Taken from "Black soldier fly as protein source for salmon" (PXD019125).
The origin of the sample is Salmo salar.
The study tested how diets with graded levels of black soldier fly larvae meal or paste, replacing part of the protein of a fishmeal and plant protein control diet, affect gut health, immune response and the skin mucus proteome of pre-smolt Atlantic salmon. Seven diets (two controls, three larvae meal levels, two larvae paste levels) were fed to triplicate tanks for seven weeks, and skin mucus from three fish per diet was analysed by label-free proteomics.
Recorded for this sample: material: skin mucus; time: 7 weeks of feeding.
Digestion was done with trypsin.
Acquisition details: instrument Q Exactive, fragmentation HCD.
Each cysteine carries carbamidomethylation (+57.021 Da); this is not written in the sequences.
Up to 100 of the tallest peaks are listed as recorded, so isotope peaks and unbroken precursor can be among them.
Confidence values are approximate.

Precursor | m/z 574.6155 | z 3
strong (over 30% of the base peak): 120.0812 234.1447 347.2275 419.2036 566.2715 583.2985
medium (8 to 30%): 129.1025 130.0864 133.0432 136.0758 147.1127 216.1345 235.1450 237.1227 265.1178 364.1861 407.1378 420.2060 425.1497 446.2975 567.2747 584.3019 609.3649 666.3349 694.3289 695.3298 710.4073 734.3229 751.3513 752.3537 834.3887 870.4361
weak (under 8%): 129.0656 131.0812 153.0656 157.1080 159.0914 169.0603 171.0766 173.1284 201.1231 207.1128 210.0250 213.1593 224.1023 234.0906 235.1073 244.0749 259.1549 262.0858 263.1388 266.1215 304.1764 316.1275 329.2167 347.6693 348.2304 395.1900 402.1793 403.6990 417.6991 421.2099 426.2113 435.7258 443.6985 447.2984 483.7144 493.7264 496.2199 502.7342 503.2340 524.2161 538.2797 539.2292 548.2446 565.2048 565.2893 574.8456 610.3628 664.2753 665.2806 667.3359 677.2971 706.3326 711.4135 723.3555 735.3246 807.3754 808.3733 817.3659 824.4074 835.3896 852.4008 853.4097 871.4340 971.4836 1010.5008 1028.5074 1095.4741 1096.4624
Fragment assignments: 147.1127 y1 +K, 234.1447 y2 +S, 347.2275 y3 +L, 446.2975 y4 +V, 609.3649 y5 +Y, 710.4073 y6 +T, 870.4361 y7 +C, 435.7258 y7(2+), 971.4836 y8 +T, 1028.5074 y9 +G, 304.1764 b2 +RF, 419.2036 b3 +D, 566.2715 b4 +F, 694.3289 b5 +Q, 347.6693 b5(2+), 751.3513 b6 +G, 852.4008 b7 +T, 129.1025 y1-H2O, 130.0864 y1-NH3, 216.1345 y2-H2O, 329.2167 y3-H2O, 1010.5008 y9-H2O, 402.1793 b3-NH3, 677.2971 b5-NH3, 734.3229 b6-NH3, 834.3887 b7-H2O, 417.6991 b7-H2O(2+), 1095.4741 b9-H2O, 538.2797 a4, 666.3349 a5, 723.3555 a6, 824.4074 a7, 173.1284 internal LS-CO, 201.1231 internal LS, 213.1593 internal VL, 234.0906 internal TC-CO, 235.1450 internal YV-CO, 237.1227 internal TY-CO, 244.0749 internal TC-H2O, 262.0858 internal TC, 263.1388 internal YV, 265.1178 internal TY, 364.1861 internal TYV, 407.1378 internal CTY-H2O, 425.1497 internal CTY, 524.2161 internal CTYV, 120.0812 imm. F, 133.0432 imm. C(cam), 136.0758 imm. Y, 266.1215 internal TY 13C, 348.2304 y3 13C, 420.2060 b3 13C, 421.2099 b3 13C2, 447.2984 y4 13C, 567.2747 b4 13C, 610.3628 y5 13C, 667.3359 a5 13C, 695.3298 b5 13C, 711.4135 y6 13C, 735.3246 b6-NH3 13C, 752.3537 b6 13C, 835.3896 b7-H2O 13C, 853.4097 b7 13C, 871.4340 y7 13C
Assignment: RFDFQGTCTYVLSK (near certain, 99%)
Molecular formula: C77H116N20O23S; Calculated mass: 1720.8243 Da; Explained intensity: 81%; Bonds covered: 12 of 13